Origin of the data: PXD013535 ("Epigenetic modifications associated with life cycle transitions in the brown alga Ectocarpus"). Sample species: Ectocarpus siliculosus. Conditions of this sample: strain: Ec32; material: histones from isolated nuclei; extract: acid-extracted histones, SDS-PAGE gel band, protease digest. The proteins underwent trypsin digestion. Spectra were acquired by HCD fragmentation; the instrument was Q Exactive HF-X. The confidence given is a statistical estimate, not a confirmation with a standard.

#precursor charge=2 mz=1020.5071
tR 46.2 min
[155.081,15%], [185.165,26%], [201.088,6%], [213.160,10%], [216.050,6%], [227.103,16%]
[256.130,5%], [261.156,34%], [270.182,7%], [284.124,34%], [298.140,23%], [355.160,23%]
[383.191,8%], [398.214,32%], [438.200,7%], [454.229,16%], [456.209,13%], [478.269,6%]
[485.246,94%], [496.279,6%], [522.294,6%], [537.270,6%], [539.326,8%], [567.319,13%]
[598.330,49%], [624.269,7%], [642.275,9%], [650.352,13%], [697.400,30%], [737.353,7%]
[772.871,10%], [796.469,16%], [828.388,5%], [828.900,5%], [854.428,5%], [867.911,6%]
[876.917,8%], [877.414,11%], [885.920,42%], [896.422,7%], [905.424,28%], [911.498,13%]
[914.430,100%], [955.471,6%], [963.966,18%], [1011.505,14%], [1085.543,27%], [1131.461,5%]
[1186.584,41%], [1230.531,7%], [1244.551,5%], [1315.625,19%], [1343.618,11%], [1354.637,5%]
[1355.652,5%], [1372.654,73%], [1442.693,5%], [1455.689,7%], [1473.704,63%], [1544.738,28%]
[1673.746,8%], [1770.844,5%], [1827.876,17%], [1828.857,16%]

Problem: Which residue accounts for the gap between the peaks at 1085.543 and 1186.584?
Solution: Difference 101.041, in line with threonine (T) (residue mass 101.048).

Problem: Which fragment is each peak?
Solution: y3 +GGK = 261.156, y4 +H = 398.214, y5 +S = 485.246, y6 +I = 598.330, y7 +V = 697.400, y8 +V = 796.469, y9 +D = 911.498, y10 +C[Propionamide] = 1085.543, y11 +T = 1186.584, y12 +E = 1315.625, y13 +G = 1372.654, y14 +T = 1473.704, y14++ = 737.353, y15 +A = 1544.738, y15++ = 772.871, y17 +PE = 1770.844, y17++ = 885.920, y18 +G = 1827.876, y18++ = 914.430, y19++ +V = 963.966, b2 +IV = 213.160, b3 +G = 270.182, b5 +PE = 496.279, b6 +A = 567.319, b9 +TGE = 854.428, b10 +T = 955.471, b12 +C[Propionamide]D = 1244.551, b13 +V = 1343.618, b14 +V = 1442.693, y13-H2O = 1354.637, y14-H2O = 1455.689, y16-H2O++ = 828.388, y17-H2O++ = 876.917, y17-NH3++ = 877.414, y18-H2O++ = 905.424, b5-H2O = 478.269, b7-H2O = 650.352, a2 = 185.165, prec-H2O++ = 1011.505, internal GP = 155.081, internal EA = 201.088, internal PE = 227.103, internal GPE = 284.124, internal PEA = 298.140, internal GPEA = 355.160, internal VGPE = 383.191, internal PEATG = 456.209, y13-H2O iso1 = 1355.652

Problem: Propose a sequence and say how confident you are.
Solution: IVGPEATGETC[Propionamide]DVVISHGGK
Match probability: 0.90